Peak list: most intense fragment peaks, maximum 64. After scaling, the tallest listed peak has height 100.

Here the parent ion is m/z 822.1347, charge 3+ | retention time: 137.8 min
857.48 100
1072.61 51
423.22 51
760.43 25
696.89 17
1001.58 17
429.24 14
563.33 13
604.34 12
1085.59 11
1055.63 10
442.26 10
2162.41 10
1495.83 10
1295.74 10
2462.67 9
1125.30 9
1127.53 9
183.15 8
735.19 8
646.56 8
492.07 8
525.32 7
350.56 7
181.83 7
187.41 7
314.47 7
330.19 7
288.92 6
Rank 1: LAGAIHPLLDAPPIDIPGVTAGSLR
Estimated confidence: fairly high
Mods: none | Chemical formula: C112H186N30O32 | Calculated mass: 2463.3849 Da | Error: -1.1 ppm | Share of listed intensity explained: 69% | Cleavages seen: 8 of 24 | From protein: Pyridine nucleotide-disulfide oxidoreductase domain-containing protein 2 (pyroxd2, A0A671VYA8) | Organism: Sparus aurata | Neutral mass: 2463.382 Da
Fragment matches: 423.22 (int. PPID), 429.24 (y(9)^2+), 563.33 (b(6)), 604.34 (y(6)), 696.89 (y(14)^2+), 760.43 (y(8)), 857.48 (y(9)), 1001.58 (b(10)), 1072.61 (b(11)), 1085.59 (y(11)), 1295.74 (y(13))

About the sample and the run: Organism: Sparus aurata. Experimental condition: material: liver; trial: overcrowding; time: 54 days. Digestion: trypsin. Spectrometer: Q Exactive.